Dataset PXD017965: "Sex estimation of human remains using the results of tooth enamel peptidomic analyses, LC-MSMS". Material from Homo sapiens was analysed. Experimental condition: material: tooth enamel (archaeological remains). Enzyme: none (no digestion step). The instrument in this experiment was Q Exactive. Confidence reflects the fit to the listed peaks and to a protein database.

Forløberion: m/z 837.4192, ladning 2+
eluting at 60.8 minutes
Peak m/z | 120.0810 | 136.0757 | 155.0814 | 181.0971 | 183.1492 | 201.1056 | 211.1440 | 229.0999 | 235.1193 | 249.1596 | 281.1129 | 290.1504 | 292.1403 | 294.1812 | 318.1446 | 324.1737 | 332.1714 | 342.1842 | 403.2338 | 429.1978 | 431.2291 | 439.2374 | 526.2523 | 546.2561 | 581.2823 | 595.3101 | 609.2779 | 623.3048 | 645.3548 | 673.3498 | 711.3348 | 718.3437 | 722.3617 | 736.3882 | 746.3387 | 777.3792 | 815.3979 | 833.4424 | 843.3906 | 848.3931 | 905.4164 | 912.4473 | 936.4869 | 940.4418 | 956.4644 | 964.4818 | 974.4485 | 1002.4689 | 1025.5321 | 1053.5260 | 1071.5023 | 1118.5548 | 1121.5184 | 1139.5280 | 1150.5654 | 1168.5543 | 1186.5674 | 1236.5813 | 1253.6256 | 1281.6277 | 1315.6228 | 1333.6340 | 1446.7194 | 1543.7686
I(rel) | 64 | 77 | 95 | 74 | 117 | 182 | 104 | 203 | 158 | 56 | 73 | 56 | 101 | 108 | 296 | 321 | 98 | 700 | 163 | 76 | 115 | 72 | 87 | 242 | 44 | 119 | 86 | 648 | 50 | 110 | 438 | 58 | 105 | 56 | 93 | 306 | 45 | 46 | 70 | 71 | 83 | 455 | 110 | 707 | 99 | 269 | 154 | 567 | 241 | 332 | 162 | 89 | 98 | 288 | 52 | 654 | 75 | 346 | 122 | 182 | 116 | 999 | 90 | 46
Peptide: MPLPPHPGHPGYINF
Estimated probability: 98%
Modifications: none | Theoretical neutral mass: 1672.8184 Da | Error: +3.2 ppm | Bonds covered: 7 of 14 | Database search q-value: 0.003 | Neutral mass: 1672.824 Da | Residues whose order the peaks leave open: M1-P2, P5-H6, P7-H9, P10-G11, I13-F15
Ion assignments: {"immonium F": 120.08, "immonium Y": 136.08, "a2": 201.11, "b2": 229.10, "HPG internal": 292.14, "PGY internal": 318.14, "b3-H2O": 324.17, "PPH internal": 332.17, "b3": 342.18, "HPGH internal": 429.20, "PGYI internal": 431.23, "b4": 439.24, "PHPGH internal": 526.25, "PGHPGY internal": 609.28, "PPHPGH internal": 623.30, "a6": 645.35, "b6": 673.35, "a9": 936.49, "b9": 964.48, "b11": 1118.55, "y10-NH3": 1121.52, "a12": 1253.63, "b12": 1281.63, "y12-NH3": 1315.62}